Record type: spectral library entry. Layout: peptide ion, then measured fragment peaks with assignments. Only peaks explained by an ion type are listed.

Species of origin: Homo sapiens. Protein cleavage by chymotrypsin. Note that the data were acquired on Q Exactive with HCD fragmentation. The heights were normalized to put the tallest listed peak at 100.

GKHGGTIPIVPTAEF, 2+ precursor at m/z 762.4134
120.081: 9 <immonium F>
159.076: 3 <int(GT)>
166.086: 12 <y1>
171.113: 7 <int(PT-CO)>
173.092: 5 <int(TA)>
181.097: 11 <int(PT-H2O)>
183.149: 6 <int(IP-CO)>
197.129: 5 <int(VP)>
199.108: 15 <int(PT)>
201.087: 15 <int(AE)>
211.144: 9 <int(IP)>
252.134: 19 <int(PTA-H2O)>
270.145: 16 <int(PTA)>
277.118: 21 <y2-H2O>
295.129: 5 <y2>
302.133: 6 <int(TAE)>
310.213: 6 <int(PIV)>
366.166: 6 <y3>
399.187: 45 <int(PTAE)>
431.251: 4 <b9++>
480.785: 12 <b10++>
538.273: 4 <b6>
546.255: 7 <y5-H2O>
564.266: 84 <y5>
570.828: 3 <b12-H2O++>
606.347: 7 <b13-H2O++>
615.349: 4 <b13++>
623.362: 4 <a7>
633.347: 14 <b7-H2O>
651.357: 37 <b7>
663.333: 8 <y6>
679.874: 5 <b14++>
861.494: 19 <b9>
873.468: 7 <y8>
932.569: 14 <a10>
942.553: 17 <b10-H2O>
960.562: 100 <b10>
1229.700: 6 <b13>
ID confidence: near certain, 99%

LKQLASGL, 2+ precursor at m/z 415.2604
131.082: 6 <int(AS-CO)>
132.102: 100 <y1>
145.061: 21 <int(SG)>
159.076: 10 <int(AS)>
171.113: 8 <y2-H2O>
189.123: 91 <y2>
198.087: 5 <int(ASG-H2O)>
214.155: 7 <int(QL-CO)>
216.098: 4 <int(ASG)>
242.150: 20 <int(QL)>
242.186: 20 <b2>
258.144: 9 <y3-H2O>
276.155: 29 <y3>
313.186: 16 <int(QLA)>
329.179: 16 <y4-H2O>
347.192: 12 <y4>
370.245: 25 <b3>
400.216: 7 <int(QLAS)>
441.281: 14 <int(KQLA)>
442.269: 5 <y5-H2O>
460.278: 7 <y5>
483.330: 13 <b4>
554.368: 13 <b5>
588.340: 11 <y6>
623.390: 5 <b6-H2O>
641.393: 9 <b6>
670.420: 5 <a7>
680.408: 8 <b7-H2O>
681.398: 6 <b7-NH3>
698.419: 20 <b7>
716.429: 42 <y7>
ID confidence: near certain, 99%

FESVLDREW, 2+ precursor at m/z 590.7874
120.081: 88 <immonium F>
159.092: 6 <immonium W>
159.112: 10 <int(SV-CO)>
187.107: 4 <int(SV)>
205.097: 4 <y1>
249.123: 68 <a2>
277.118: 35 <b2>
346.139: 14 <b3-H2O>
364.150: 11 <b3>
445.210: 3 <b4-H2O>
490.241: 16 <y3>
605.267: 21 <y4>
718.352: 53 <y5>
817.419: 17 <y6>
886.442: 4 <y7-H2O>
904.451: 100 <y7>
976.468: 3 <b8>
1015.477: 5 <y8-H2O>
1033.492: 14 <y8>
ID confidence: near certain, 99%

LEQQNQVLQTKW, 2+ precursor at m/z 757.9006
159.092: 18 <immonium W>
205.097: 35 <y1>
212.140: 12 <int(TK-H2O)>
215.139: 78 <a2>
230.150: 100 <int(TK)>
242.150: 21 <int(LQ)>
243.109: 19 <int(QN)>
243.134: 64 <b2>
257.124: 32 <int(QQ)>
333.192: 75 <y2>
340.198: 22 <int(QTK-H2O)>
342.177: 16 <int(NQV)>
343.201: 13 <a3>
358.209: 15 <int(QTK)>
434.240: 70 <y3>
499.246: 19 <b4>
544.286: 30 <y4-H2O>
545.273: 31 <y4-NH3>
562.298: 59 <y4>
613.292: 13 <b5>
627.832: 35 <y10-H2O++>
675.383: 83 <y5>
724.322: 22 <b6-NH3>
741.351: 18 <b6>
774.452: 33 <y6>
823.400: 25 <b7-NH3>
840.422: 28 <b7>
885.481: 13 <y7-NH3>
902.511: 15 <y7>
953.506: 15 <b8>
1016.553: 51 <y8>
1127.588: 22 <y9-NH3>
1144.605: 37 <y9>
1255.647: 28 <y10-NH3>
1272.673: 25 <y10>
ID confidence: near certain, 99%

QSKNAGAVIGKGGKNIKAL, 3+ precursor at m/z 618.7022
132.102: 6 <y1>
171.113: 5 <int(AV)>
186.124: 17 <int(GK)>
198.087: 7 <b2-H2O>
203.139: 11 <y2>
228.134: 4 <int(NI)>
331.234: 11 <y3>
369.699: 5 <b8-H2O++>
441.209: 5 <b4-NH3>
493.311: 9 <y10++>
518.798: 4 <b11-H2O++>
549.854: 6 <y11++>
612.699: 54 <p-H2O+++>
613.030: 100 <p-NH3+++>
639.317: 5 <b7-H2O>
657.326: 6 <b7>
663.417: 6 <y14++>
698.934: 5 <y15++>
738.387: 10 <b8-H2O>
739.373: 14 <b8-NH3>
753.432: 9 <b16-H2O++>
753.928: 13 <b16-NH3++>
755.958: 9 <y16++>
800.499: 17 <y8>
817.972: 5 <b17-NH3++>
820.006: 6 <y17++>
851.473: 5 <b9-H2O>
985.615: 18 <y10>
1098.698: 6 <y11>
ID confidence: near certain, 99%

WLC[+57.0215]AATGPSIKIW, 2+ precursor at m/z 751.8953
133.043: 13 <immonium C(cam)>
159.092: 46 <immonium W>
187.086: 6 <y1-H2O>
204.080: 9 <int(C[+57.0215]A-CO)>
205.097: 21 <y1>
232.075: 13 <int(C[+57.0215]A)>
242.186: 9 <int(IK)>
272.175: 100 <a2>
300.170: 38 <b2>
303.112: 18 <int(C[+57.0215]AA)>
318.181: 16 <y2>
345.159: 5 <int(LC[+57.0215]A)>
355.197: 8 <int(GPSI)>
404.161: 5 <int(C[+57.0215]AAT)>
426.272: 10 <int(PSIK)>
446.276: 30 <y3>
460.201: 23 <b3>
531.237: 6 <b4>
539.354: 9 <int(PSIKI)>
743.447: 14 <y6>
800.466: 18 <y7>
901.517: 22 <y8>
972.553: 20 <y9>
1039.507: 7 <b10-H2O>
1043.590: 19 <y10>
1185.607: 6 <b11>
1203.618: 44 <y11>
1316.708: 8 <y12>
ID confidence: near certain, 99%